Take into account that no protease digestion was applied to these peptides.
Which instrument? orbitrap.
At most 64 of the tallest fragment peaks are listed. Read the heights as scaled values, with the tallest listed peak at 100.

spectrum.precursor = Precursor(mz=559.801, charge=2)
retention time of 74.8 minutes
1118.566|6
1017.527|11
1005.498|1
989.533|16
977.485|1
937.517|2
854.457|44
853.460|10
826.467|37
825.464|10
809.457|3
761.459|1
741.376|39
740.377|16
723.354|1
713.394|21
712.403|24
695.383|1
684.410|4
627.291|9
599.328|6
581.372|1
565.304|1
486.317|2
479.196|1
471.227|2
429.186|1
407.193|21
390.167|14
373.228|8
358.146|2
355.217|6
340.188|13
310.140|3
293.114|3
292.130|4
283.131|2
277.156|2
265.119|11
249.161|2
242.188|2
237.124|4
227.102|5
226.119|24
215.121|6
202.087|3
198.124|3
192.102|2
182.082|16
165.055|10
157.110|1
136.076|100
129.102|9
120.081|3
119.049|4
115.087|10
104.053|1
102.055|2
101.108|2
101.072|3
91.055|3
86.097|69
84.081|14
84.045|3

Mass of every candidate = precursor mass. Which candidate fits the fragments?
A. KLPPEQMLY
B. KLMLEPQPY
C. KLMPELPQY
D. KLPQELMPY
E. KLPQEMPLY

C
Matched fragment ions of the b and y series: 3 for A, 7 for B, 9 for C, 4 for D and 3 for E.

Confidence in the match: 0.99
Assignments:
84.045: Imm-E-H2O
84.081: Imm-K-NH3
86.097: Imm-L/I
101.072: Imm-Q
101.108: a1
102.055: Imm-E
104.053: Imm-M
136.076: Imm-Y
182.082: y1
198.124: PQ-CO internal
226.119: PQ internal
227.102: PE internal
242.188: b2
292.130: y2-H2O
293.114: y2-NH3
310.140: y2
340.188: PEL internal
355.217: b3-H2O
358.146: MPE internal
373.228: b3
390.167: y3-NH3
407.193: y3
471.227: LMPE internal
599.328: b5
684.410: a6
695.383: b6-NH3
712.403: b6
809.457: b7
937.517: b8